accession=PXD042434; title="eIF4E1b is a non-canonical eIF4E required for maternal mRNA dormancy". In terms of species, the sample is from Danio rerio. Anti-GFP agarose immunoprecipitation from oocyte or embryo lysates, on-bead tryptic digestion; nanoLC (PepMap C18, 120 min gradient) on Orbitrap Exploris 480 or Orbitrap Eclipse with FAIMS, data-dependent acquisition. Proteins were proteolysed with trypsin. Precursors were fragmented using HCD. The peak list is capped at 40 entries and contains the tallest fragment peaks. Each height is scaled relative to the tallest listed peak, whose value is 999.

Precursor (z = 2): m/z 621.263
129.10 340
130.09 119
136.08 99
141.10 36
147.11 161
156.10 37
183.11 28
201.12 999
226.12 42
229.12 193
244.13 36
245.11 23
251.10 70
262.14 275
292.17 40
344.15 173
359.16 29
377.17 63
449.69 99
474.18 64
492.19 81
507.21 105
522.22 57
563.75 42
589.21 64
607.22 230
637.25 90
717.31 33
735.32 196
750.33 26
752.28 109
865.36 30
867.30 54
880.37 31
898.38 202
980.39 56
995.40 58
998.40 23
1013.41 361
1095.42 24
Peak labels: 147.11 = y(1) +K | 998.40 = y(8) | 563.75 = y(9)^2+ +K | 244.13 = b(2) +DK | 359.16 = b(3) +D | 474.18 = b(4) +D | 589.21 = b(5) +D | 1095.42 = b(9) | 129.10 = y(1)-H2O | 130.09 = y(1)-NH3 | 750.33 = y(6)-H2O | 865.36 = y(7)-H2O | 980.39 = y(8)-H2O | 226.12 = b(2)-H2O
Top candidate: DKDDDETFEK, 0.90
Modifications: none
Calculated mass: 1240.5095 Da
Bond coverage: 6 of 9
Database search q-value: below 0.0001
Taxon: Danio rerio
Observed mass: 1240.511 Da
Order taken from the database: E6-E9